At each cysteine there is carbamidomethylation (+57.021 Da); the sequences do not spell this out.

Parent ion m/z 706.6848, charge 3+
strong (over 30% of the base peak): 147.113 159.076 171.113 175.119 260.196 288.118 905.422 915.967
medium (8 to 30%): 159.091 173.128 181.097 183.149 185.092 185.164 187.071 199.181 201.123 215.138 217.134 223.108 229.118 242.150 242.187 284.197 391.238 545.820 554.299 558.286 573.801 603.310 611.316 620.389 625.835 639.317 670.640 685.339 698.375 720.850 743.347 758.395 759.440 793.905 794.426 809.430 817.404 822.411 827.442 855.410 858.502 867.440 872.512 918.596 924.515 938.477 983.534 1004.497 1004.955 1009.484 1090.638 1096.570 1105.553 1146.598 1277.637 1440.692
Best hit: TGEPFDRPITVGYMYMLK 0.99
PTMs: none; Precursor error: +0.0 ppm; Share of listed intensity explained: 37%; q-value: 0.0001; Measured neutral mass: 2117.033 Da; Residues whose order the peaks leave open: T1-G2, D6-T10, G12-Y13
Matched peaks: y1 (147.113), b2 (159.076), y2-H2O (242.187), y2 (260.196), b3 (288.118), y3 (391.238), y4 (554.299), y5 (685.339), y13 2+ (793.905), b15-H2O 2+ (855.410), y14 2+ (867.440), y7 (905.422), y15 2+ (915.967), y8 (1004.497)

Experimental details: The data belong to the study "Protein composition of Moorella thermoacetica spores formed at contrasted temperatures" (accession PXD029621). Organism(s): Moorella thermoacetica ATCC 39073. Spores lysed by bead beating, proteins given a short SDS-PAGE migration and in-gel trypsin digestion; nanoLC C18 75-min gradient on a Q Exactive Plus, data-dependent HCD, label-free spectral counting. Sample conditions: strain: ATCC 39073; material: spores; treatment: sporulation at 55 °C; medium: meat liver agar; extract: total spore protein extract. Proteolysis was carried out with trypsin. Instrument used: Exactive Plus. Fragmentation used: HCD.